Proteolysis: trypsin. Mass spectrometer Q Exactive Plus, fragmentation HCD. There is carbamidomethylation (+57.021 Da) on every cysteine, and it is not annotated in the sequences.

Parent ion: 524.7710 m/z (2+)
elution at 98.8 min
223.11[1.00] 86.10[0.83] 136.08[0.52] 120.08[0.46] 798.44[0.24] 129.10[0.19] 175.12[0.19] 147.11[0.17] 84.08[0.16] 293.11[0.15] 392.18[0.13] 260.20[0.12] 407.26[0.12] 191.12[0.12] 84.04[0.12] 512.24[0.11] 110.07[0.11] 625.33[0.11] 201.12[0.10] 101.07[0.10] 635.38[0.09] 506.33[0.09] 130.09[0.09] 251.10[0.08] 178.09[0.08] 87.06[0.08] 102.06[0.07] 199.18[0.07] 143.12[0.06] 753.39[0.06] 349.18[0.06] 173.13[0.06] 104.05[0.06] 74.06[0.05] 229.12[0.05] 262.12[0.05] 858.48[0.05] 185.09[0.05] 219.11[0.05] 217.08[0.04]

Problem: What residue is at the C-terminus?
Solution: Lysine [K].

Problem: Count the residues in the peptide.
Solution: 8 amino acid residues.

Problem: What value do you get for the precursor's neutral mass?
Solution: 1047.527 Da, found by subtracting 1.00728 from the m/z and multiplying the difference by 2.

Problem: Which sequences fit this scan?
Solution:
1. SYYEVFLK (firm, 99%)

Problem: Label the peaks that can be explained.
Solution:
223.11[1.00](a2) 86.10[0.83](Imm-L/I) 136.08[0.52](Imm-Y) 120.08[0.46](Imm-F) 798.44[0.24](y6) 129.10[0.19](y1-H2O) 175.12[0.19](?) 147.11[0.17](y1) 84.08[0.16](Imm-K-NH3) 293.11[0.15](int YE) 392.18[0.13](int YEV) 260.20[0.12](y2) 407.26[0.12](y3) 191.12[0.12](?) 84.04[0.12](Imm-E-H2O) 512.24[0.11](?) 110.07[0.11](?) 625.33[0.11](?) 201.12[0.10](int EV-CO) 101.07[0.10](?) 635.38[0.09](y5) 506.33[0.09](y4) 130.09[0.09](y1-NH3) 251.10[0.08](b2) 178.09[0.08](?) 87.06[0.08](?) 102.06[0.07](Imm-E) 199.18[0.07](?) 143.12[0.06](?) 753.39[0.06](?) 349.18[0.06](?) 173.13[0.06](?) 104.05[0.06](?) 74.06[0.05](?) 229.12[0.05](int EV) 262.12[0.05](?) 858.48[0.05](?) 185.09[0.05](?) 219.11[0.05](?) 217.08[0.04](?)

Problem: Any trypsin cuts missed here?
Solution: No site was missed.

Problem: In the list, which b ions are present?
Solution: b2.

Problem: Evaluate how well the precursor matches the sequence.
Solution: Calculated m/z 524.7711 implies an error of -0.2 ppm.

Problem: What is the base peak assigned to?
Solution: That peak, m/z 223.11, is a2: the first 2 residues (SY), charge 1+, minus CO.